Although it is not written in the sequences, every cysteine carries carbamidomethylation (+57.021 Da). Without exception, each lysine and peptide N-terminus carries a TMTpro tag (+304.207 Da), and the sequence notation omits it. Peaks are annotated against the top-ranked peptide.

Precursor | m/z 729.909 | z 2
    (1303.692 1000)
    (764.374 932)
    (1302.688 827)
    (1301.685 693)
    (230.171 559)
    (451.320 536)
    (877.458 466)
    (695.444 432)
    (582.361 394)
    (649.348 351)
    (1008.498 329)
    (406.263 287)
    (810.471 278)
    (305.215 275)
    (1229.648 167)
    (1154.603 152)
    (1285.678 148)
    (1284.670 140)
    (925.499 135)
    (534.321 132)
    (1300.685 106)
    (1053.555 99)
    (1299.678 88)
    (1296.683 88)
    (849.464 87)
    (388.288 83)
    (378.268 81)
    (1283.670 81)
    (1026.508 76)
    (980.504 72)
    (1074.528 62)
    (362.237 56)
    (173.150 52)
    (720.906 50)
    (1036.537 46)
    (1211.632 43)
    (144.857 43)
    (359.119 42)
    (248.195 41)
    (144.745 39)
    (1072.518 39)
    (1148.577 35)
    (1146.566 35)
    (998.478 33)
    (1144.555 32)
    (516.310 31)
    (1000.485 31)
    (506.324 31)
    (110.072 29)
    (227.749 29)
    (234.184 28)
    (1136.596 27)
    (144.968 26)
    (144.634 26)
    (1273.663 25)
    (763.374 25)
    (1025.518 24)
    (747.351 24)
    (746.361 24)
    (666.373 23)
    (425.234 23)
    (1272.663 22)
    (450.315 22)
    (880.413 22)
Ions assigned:
m/z 305.215: whole tag
m/z 359.119: internal QDD
m/z 378.268: a1
m/z 406.263: b1
m/z 451.320: y1
m/z 506.324: a2
m/z 516.310: b2-H2O
m/z 534.321: b2
m/z 582.361: y2
m/z 649.348: b3
m/z 695.444: y3
m/z 720.906: prec-H2O++
m/z 746.361: b4-H2O
m/z 747.351: b4-NH3
m/z 764.374: b4
m/z 810.471: y4
m/z 849.464: a5
m/z 877.458: b5
m/z 925.499: y5
m/z 980.504: a6
m/z 1008.498: b6
m/z 1036.537: y6-NH3
m/z 1053.555: y6
Candidate peptides:
- TQDDLMK (prob. 99%)
Elemental formula: C50[13C]14H109N11[15N]4O20S; Theoretical neutral mass: 1457.8045 Da; Neutral mass: 1457.803 Da; Order not fixed by the main ion series: none

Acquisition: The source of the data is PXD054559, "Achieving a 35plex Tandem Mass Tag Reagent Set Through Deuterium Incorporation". The sample derives from Homo sapiens. enzyme=trypsin. Fragmentation was carried out by HCD.